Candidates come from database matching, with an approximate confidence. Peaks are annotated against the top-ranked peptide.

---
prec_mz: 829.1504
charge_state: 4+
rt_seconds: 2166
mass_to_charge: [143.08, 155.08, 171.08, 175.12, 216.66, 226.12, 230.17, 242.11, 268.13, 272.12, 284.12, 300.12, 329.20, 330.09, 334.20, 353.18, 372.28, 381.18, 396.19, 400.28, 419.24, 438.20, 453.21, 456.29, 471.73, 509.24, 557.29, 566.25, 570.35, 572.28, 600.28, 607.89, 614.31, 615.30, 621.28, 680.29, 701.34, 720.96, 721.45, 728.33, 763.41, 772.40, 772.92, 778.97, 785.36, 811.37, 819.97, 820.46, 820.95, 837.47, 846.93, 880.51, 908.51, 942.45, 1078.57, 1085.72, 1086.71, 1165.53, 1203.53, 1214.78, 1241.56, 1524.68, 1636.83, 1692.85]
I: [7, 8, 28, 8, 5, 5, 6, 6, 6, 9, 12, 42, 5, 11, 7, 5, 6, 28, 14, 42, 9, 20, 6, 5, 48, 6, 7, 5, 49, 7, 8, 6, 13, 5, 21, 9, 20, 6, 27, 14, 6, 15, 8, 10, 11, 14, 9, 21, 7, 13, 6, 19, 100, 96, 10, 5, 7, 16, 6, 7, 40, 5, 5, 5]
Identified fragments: y1 = 175.12 | y3 = 329.20 | y5 = 557.29 | y6 = 614.31 | y7 = 701.34 | y10 = 942.45 | y10++ = 471.73 | y13 = 1241.56 | y13++ = 621.28 | y16 = 1524.68 | y17++ = 811.37 | y25++ = 1203.53 | b2 = 400.28 | b4 = 570.35 | b7 = 837.47 | b8 = 908.51 | b10 = 1078.57 | b16 = 1692.85 | a2 = 372.28 | a8 = 880.51 | int P[Oxidation]G-CO = 143.08 | int GP = 155.08 | int P[Oxidation]G = 171.08 | int PQ = 226.12 | int P[Oxidation]GA = 242.11 | int P[Oxidation]GP = 268.13 | int PGE = 284.12 | int GEP[Oxidation] = 300.12 | int P[Oxidation]GPP[Oxidation] = 381.18 | int P[Oxidation]GPQ = 396.19 | int P[Oxidation]GPP[Oxidation]G = 438.20 | int P[Oxidation]GPQG = 453.21 | int P[Oxidation]GPP[Oxidation]GA = 509.24 | int P[Oxidation]GPQGF = 600.28 | cleaved tag = 230.17
Top hit: [TMT6plex]-GLP[Oxidation]GPP[Oxidation]GAP[Oxidation]GPQGFQGPPGEP[Oxidation]GEP[Oxidation]GASGPMGPR
ID confidence: weak
Observed mass: 3312.572 Da

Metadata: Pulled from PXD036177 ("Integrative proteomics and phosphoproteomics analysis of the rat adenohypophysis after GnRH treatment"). Species of origin: Rattus norvegicus. Sample conditions: material: adenohypophysis; multiplexed conditions: negative control and GnRH (gonadorelin) treated. The peptides result from digestion with trypsin. Mass spectrometer: Q Exactive HF. Fragmentation method: HCD.